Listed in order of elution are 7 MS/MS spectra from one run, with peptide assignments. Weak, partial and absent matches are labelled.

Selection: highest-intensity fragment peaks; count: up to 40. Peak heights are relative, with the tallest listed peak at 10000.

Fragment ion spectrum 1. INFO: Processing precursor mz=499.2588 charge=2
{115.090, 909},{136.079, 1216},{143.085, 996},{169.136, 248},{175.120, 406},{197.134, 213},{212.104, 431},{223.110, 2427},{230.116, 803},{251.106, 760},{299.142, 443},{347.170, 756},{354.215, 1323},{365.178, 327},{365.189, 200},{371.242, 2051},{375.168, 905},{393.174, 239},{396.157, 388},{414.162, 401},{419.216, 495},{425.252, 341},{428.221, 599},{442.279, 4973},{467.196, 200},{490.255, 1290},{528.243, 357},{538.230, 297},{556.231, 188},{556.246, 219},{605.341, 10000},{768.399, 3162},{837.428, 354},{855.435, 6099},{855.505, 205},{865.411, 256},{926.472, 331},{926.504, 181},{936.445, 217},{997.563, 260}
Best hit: SASFYLVPGG, 30%; or NPDASAARVP, 15%
Annotated peaks, assuming the first: 136.08 immonium Y; 212.10 y3-H2O; 230.12 y3; 375.17 b4-H2O; 490.26 p-H2O^2+; 538.23 b5-H2O; 556.25 b5; 605.34 y6; 768.40 b7

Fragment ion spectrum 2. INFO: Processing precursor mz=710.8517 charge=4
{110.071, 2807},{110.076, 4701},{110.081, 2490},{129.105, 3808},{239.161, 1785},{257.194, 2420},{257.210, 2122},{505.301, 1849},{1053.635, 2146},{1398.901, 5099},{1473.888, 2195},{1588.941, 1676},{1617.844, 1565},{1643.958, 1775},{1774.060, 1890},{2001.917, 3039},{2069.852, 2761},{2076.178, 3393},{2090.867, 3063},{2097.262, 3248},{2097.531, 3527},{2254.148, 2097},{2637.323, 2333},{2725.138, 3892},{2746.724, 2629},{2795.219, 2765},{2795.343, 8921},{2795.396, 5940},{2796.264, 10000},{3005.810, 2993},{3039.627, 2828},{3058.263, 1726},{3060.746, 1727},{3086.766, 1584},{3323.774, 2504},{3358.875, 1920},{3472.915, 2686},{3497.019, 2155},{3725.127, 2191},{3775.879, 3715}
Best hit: not identified

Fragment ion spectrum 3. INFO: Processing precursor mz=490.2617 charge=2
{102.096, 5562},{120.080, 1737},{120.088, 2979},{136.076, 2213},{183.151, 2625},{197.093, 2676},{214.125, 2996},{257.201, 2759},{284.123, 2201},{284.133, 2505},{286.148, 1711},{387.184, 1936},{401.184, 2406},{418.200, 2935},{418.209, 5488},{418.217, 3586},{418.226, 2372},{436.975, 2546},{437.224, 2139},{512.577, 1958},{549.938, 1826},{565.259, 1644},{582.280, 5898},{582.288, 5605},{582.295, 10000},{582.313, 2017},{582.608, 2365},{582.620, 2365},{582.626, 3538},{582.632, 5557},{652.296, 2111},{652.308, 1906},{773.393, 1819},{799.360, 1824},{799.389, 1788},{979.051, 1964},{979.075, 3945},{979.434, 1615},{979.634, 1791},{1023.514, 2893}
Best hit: unassigned

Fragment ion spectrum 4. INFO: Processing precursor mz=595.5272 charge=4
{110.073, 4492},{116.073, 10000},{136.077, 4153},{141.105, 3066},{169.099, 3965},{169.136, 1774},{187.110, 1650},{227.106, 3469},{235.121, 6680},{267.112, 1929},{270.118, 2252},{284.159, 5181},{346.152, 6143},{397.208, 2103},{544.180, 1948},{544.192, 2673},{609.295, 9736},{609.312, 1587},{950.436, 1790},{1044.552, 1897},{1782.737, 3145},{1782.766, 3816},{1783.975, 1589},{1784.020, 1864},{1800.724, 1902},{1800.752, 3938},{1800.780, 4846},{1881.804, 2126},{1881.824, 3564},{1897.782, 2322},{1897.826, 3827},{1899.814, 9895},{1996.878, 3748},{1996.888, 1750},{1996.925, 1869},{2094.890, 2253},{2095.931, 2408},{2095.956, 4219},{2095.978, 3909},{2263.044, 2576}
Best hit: PWPEGLECPALDAELSDGQSPPA, 60%; or ATEREEEGDEGGQTHLSPTAPAP, 5%
Annotated peaks, assuming the first: 169.10 y2-H2O; 187.11 y2; 284.16 y3; 2095.93 b20; 2095.96 y21

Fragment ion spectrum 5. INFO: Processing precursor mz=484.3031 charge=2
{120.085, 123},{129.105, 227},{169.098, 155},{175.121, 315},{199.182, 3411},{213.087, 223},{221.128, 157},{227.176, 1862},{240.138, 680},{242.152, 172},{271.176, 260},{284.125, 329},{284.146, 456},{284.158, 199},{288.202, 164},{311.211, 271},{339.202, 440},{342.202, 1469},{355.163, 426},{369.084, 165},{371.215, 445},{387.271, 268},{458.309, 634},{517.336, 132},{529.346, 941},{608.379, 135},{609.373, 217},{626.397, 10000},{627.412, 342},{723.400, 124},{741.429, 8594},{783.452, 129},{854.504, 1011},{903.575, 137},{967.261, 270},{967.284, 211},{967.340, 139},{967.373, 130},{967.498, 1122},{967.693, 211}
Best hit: LLPAADVLR, 90%
Share of listed intensity explained: 46%
Cleavages seen: 5 of 8
Order not fixed by the main ion series: P3-D6
Annotated peaks: 169.10 int(PA); 175.12 y1; 199.18 a2; 227.18 b2; 271.18 y2-NH3; 288.20 y2; 355.16 int(PAAD); 371.22 y7^2+; 387.27 y3; 741.43 y7; 854.50 y8

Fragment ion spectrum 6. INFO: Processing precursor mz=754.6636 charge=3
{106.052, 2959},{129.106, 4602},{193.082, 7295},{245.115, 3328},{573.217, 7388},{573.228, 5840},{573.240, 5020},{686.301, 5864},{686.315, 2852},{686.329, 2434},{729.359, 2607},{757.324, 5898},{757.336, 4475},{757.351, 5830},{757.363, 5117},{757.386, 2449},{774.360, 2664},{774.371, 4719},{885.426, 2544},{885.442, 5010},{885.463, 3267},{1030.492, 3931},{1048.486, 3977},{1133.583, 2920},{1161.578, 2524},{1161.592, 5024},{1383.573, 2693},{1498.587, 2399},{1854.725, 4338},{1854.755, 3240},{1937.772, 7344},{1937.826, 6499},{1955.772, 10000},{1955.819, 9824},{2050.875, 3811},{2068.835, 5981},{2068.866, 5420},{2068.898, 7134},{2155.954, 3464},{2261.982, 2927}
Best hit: unknown

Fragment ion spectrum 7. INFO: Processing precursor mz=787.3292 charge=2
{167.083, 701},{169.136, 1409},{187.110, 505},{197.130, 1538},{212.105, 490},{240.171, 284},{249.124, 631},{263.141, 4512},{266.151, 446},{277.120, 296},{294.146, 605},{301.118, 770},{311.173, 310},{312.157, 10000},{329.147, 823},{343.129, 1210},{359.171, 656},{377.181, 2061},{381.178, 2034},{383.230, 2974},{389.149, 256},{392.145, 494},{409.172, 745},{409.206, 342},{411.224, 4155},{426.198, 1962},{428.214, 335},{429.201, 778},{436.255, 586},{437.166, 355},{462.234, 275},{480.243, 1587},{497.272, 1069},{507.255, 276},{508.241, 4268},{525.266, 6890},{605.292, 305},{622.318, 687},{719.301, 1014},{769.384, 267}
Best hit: no peptide assigned

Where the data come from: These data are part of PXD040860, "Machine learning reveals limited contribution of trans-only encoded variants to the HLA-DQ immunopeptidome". The biological material was derived from Homo sapiens. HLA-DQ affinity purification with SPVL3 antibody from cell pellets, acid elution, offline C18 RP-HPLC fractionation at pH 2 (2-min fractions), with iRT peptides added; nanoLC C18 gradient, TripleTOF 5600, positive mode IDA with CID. Data were acquired on peptides that had not been treated with a protease. The measurements were made on TripleTOF 5600.